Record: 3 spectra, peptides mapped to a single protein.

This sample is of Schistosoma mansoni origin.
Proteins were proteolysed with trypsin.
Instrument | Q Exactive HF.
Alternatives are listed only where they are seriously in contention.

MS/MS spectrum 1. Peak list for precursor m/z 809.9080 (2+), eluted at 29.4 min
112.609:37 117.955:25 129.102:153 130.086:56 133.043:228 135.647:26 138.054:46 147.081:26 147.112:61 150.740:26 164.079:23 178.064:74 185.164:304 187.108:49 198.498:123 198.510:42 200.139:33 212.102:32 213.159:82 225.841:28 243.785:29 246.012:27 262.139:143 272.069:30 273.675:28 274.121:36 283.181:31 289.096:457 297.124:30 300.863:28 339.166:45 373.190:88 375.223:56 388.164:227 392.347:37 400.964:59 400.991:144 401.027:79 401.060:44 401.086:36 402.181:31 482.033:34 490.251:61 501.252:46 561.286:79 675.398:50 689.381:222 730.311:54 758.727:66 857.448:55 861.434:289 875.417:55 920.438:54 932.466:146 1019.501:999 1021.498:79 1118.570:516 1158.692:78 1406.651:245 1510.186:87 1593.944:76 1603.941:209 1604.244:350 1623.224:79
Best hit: VIC[Carbamidomethyl]QVSAGDKADIDK (almost certain)
Peak assignments: {"129.102": "y1-H2O", "130.086": "y1-NH3", "133.043": "Imm-C(cam)", "147.112": "y1", "185.164": "a2", "187.108": "internal-VS", "200.139": "internal-KA", "213.159": "b2", "262.139": "y2", "274.121": "internal-IC[Carbamidomethyl]", "289.096": "internal-C[Carbamidomethyl]Q", "373.190": "b3", "375.223": "y3", "388.164": "internal-C[Carbamidomethyl]QV", "402.181": "internal-IC[Carbamidomethyl]Q", "490.251": "y4", "501.252": "b4", "561.286": "y5", "689.381": "y6", "861.434": "y8", "932.466": "y9", "1019.501": "y10", "1118.570": "y11", "1406.651": "y13"}

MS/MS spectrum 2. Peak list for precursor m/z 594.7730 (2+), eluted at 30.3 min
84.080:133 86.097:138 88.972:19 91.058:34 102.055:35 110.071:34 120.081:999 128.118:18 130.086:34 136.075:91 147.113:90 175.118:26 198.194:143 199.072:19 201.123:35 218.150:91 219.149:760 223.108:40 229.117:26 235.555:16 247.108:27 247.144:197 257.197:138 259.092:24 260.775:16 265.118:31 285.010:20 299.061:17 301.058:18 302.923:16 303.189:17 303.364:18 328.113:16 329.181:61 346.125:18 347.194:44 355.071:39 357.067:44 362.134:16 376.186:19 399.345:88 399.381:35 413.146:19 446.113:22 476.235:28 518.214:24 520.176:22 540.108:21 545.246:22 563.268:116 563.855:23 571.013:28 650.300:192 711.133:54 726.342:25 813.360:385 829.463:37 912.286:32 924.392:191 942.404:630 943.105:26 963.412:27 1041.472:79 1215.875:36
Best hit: FVEYSSEEAK (almost certain)
Peak assignments: {"84.080": "Imm-K-NH3", "102.055": "Imm-E", "120.081": "Imm-F", "130.086": "y1-NH3", "136.075": "Imm-Y", "147.113": "y1", "201.123": "y2-NH3", "218.150": "y2", "219.149": "a2", "229.117": "internal-VE", "247.144": "b2", "259.092": "internal-EE", "328.113": "internal-SEE-H2O", "329.181": "y3-H2O", "346.125": "internal-SEE", "347.194": "y3", "376.186": "b3", "476.235": "y4", "563.268": "y5", "650.300": "y6", "813.360": "y7", "924.392": "y8-H2O", "942.404": "y8", "1041.472": "y9"}

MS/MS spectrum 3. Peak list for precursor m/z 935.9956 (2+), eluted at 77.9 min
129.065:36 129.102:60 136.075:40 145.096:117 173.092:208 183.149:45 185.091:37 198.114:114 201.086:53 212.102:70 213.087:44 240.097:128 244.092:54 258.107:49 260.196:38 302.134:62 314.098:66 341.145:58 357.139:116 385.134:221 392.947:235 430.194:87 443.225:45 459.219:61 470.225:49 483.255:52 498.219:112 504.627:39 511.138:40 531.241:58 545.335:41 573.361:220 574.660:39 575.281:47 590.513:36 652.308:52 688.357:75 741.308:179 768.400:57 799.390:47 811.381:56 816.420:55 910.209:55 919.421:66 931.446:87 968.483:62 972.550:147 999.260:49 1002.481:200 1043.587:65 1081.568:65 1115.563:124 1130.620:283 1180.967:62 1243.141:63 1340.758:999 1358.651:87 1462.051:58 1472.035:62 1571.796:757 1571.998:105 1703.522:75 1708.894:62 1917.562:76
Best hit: TAEQTPLSANWVAELIK (almost certain)
Peak assignments: {"129.102": "y1-H2O", "145.096": "a2", "173.092": "b2", "260.196": "y2", "302.134": "b3", "430.194": "b4", "483.255": "internal-PLSAN", "531.241": "b5", "573.361": "y5", "811.381": "b8-NH3", "972.550": "y8", "1043.587": "y9", "1130.620": "y10", "1340.758": "y12"}
Probable co-eluting peptide: QSDAINELADQLDQANK, 2+, precursor 936.95. Ions: y5 575.281, y7 816.420, y8 931.446, y9 1002.481, y10 1115.563, y12 1358.651

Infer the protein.
Putative aldehyde dehydrogenase (G4VN20).

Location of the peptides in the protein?
VICQVSAGDKADIDK (66-80), TAEQTPLSANWVAELIK (212-228), FVEYSSEEAK (337-346).

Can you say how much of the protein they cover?
Residue count: 42 covered of 519 total (8%).